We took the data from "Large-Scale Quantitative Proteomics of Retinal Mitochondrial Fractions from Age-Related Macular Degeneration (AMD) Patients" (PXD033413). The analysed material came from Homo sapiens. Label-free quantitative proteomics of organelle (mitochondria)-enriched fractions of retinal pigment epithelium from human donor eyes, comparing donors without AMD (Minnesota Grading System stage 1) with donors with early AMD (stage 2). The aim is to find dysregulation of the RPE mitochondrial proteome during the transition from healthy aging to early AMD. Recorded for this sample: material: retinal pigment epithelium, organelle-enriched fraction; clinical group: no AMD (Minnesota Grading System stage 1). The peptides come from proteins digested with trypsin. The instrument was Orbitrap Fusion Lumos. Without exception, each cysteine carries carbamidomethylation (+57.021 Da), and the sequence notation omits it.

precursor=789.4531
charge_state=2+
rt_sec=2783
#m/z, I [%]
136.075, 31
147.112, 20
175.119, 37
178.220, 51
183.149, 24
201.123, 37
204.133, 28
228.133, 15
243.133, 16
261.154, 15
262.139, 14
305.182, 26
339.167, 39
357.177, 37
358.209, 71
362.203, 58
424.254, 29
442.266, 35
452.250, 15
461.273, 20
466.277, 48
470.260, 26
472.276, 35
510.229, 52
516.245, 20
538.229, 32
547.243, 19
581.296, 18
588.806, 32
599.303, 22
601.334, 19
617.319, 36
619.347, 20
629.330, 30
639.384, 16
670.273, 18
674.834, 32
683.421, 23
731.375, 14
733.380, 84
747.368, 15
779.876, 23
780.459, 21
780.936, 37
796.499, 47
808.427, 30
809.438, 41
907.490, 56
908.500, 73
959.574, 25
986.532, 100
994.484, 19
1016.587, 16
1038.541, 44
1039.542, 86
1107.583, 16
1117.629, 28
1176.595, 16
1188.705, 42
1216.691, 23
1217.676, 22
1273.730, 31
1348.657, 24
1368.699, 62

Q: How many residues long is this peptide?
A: The peptide is 15 residues long.

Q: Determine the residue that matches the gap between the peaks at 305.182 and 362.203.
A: They sit 57.021 apart, and that matches glycine (G) (residue mass 57.021).

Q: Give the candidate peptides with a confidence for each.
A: RVQTVVLYGTVGTGK 99%

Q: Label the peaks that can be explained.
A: y4 = 362.203, b7 = 796.499, a11 = 1188.705, prec-NH3++ = 780.936, immonium Y = 136.075, b12 = 1273.730, y2 = 204.133, b10 = 1117.629, y3 = 305.182, b8 = 959.574, b6 = 683.421, b11 = 1216.691, prec-H2O++ = 780.459, y1 = 147.112, y7 = 619.347, y5 = 461.273, y7-H2O = 601.334, b9 = 1016.587
Apparently also in the isolation window: DIDGHMVNLDKYR (2+, m/z 788.38): y1 = 175.119, y3 = 466.277, b5 = 538.229, y6 = 808.427, y8 = 1038.541